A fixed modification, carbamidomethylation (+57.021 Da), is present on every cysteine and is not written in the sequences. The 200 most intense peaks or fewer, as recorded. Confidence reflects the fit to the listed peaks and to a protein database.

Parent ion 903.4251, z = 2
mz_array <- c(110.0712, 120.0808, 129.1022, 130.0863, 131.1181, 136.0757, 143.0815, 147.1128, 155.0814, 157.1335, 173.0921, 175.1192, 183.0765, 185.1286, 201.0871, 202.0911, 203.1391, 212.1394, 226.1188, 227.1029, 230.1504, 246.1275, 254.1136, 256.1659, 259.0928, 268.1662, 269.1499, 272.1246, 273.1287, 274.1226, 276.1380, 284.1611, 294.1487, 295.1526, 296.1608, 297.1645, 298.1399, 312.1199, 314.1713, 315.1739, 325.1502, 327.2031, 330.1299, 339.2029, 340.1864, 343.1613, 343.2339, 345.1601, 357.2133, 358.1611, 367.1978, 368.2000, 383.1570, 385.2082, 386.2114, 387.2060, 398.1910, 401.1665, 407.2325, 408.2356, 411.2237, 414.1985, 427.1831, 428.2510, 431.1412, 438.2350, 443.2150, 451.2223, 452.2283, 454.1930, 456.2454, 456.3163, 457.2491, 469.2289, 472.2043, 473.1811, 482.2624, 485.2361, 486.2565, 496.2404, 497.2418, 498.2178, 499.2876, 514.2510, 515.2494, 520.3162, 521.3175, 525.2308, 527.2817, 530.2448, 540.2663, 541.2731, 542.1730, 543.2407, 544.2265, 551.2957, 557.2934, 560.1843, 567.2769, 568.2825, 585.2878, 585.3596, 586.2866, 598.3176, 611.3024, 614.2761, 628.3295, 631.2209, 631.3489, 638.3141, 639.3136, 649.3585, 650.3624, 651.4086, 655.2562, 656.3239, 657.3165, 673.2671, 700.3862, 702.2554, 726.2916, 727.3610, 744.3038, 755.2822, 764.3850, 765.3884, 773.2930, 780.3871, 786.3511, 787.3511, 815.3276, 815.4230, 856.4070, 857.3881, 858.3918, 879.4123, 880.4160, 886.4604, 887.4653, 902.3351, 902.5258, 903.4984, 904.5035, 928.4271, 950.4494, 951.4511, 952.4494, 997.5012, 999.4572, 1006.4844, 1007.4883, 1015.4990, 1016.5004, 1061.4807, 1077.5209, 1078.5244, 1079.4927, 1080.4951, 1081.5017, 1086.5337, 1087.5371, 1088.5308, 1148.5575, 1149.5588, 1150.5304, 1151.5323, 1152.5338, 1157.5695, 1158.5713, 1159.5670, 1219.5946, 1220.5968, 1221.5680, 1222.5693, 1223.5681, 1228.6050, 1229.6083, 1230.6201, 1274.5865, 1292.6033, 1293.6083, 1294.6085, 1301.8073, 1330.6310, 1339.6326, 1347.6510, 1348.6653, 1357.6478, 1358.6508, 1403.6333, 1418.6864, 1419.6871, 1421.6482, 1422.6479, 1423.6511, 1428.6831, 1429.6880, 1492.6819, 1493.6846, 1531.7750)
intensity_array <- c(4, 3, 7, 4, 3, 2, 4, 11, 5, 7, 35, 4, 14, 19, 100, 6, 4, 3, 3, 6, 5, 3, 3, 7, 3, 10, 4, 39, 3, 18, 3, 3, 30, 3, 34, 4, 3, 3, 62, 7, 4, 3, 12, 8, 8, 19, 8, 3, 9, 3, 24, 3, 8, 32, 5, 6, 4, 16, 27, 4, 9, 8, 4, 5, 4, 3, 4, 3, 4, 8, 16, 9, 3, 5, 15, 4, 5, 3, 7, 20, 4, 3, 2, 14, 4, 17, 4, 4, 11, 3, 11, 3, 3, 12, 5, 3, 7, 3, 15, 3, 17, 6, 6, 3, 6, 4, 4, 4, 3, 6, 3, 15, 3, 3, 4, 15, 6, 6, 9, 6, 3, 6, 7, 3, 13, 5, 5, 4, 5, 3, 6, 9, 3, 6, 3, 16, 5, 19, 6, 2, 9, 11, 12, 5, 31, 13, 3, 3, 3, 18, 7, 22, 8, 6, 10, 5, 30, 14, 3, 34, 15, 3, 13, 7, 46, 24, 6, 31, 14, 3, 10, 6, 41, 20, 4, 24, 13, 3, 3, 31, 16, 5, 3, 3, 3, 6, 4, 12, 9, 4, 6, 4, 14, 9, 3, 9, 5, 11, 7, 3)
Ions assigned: {"147.1128": "y1+ +K", "294.1487": "y2+ +M[+15.9949]", "407.2325": "y3+ +L", "520.3162": "y4+ +L", "649.3585": "y5+ +E", "764.3850": "y6+ +D", "879.4123": "y7+ +D", "950.4494": "y8+ +A", "1079.4927": "y9+ +E", "1150.5304": "y10+ +A", "1221.5680": "y11+ +A", "1292.6033": "y12+ +A", "1421.6482": "y13+ +E", "1492.6819": "y14+ +A", "201.0871": "b2+ +EA", "314.1713": "b3+ +L", "385.2082": "b4+ +A", "514.2510": "b5+ +E", "585.2878": "b6+ +A", "656.3239": "b7+ +A", "727.3610": "b8+ +A", "856.4070": "b9+ +E", "129.1022": "y1-H2O+", "130.0863": "y1-NH3+", "230.1504": "y2-CH4SO+", "276.1380": "y2-H2O+", "343.2339": "y3-CH4SO+", "456.3163": "y4-CH4SO+", "585.3596": "y5-CH4SO+", "631.3489": "y5-H2O+", "700.3862": "y6-CH4SO+", "1015.4990": "y9-CH4SO+", "1061.4807": "y9-H2O+", "1086.5337": "y10-CH4SO+", "1157.5695": "y11-CH4SO+", "1228.6050": "y12-CH4SO+", "1274.5865": "y12-H2O+", "1357.6478": "y13-CH4SO+", "1403.6333": "y13-H2O+", "1428.6831": "y14-CH4SO+", "183.0765": "b2-H2O+", "296.1608": "b3-H2O+", "367.1978": "b4-H2O+", "496.2404": "b5-H2O+", "567.2769": "b6-H2O+", "638.3141": "b7-H2O+", "173.0921": "a2+", "357.2133": "a4+", "486.2565": "a5+", "557.2934": "a6+", "628.3295": "a7+", "143.0815": "internal AA", "157.1335": "internal AL-CO", "185.1286": "internal AL", "254.1136": "internal AEA-H2O", "256.1659": "internal ALA", "272.1246": "internal AEA", "343.1613": "internal AEAA", "358.1611": "internal DEL", "431.1412": "internal EADD", "202.0911": "b2+ isotope", "273.1287": "internal AEA isotope", "295.1526": "y2+ isotope", "297.1645": "b3-H2O+ isotope", "315.1739": "b3+ isotope", "368.2000": "b4-H2O+ isotope", "386.2114": "b4+ isotope", "408.2356": "y3+ isotope", "497.2418": "b5-H2O+ isotope", "515.2494": "b5+ isotope", "521.3175": "y4+ isotope", "568.2825": "b6-H2O+ isotope", "586.2866": "b6+ isotope", "639.3136": "b7-H2O+ isotope", "650.3624": "y5+ isotope", "765.3884": "y6+ isotope", "880.4160": "y7+ isotope", "951.4511": "y8+ isotope", "952.4494": "y8+ 2nd isotope", "1016.5004": "y9-CH4SO+ isotope", "1080.4951": "y9+ isotope", "1081.5017": "y9+ 2nd isotope", "1087.5371": "y10-CH4SO+ isotope", "1088.5308": "y10-CH4SO+ 2nd isotope", "1151.5323": "y10+ isotope", "1152.5338": "y10+ 2nd isotope", "1158.5713": "y11-CH4SO+ isotope", "1159.5670": "y11-CH4SO+ 2nd isotope", "1222.5693": "y11+ isotope", "1223.5681": "y11+ 2nd isotope", "1229.6083": "y12-CH4SO+ isotope", "1230.6201": "y12-CH4SO+ 2nd isotope", "1293.6083": "y12+ isotope", "1294.6085": "y12+ 2nd isotope", "1358.6508": "y13-CH4SO+ isotope", "1422.6479": "y13+ isotope", "1423.6511": "y13+ 2nd isotope", "1429.6880": "y14-CH4SO+ isotope", "1493.6846": "y14+ isotope"}
Best hit: EALAEAAAEADDELLM[+15.9949]K
Match probability: 99%
PTMs: oxidation on M16; Chemical formula: C75H124N18O31S; Calculated mass: 1804.8401 Da; Matched intensity: 69%; Backbone bonds with an ion: 15 of 16; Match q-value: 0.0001; From protein: Elongation factor G (GQ588_08695, A0A857DHC2); Location: 196-212; Neutral mass: 1804.836 Da

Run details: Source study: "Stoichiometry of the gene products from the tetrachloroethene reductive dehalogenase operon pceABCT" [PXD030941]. organism=Dehalobacter restrictus. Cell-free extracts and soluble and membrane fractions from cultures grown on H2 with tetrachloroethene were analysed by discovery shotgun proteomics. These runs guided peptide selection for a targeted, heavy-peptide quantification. Proteolytic enzyme: trypsin. Fragmentation was carried out by HCD, with Orbitrap Exploris 480 as the instrument.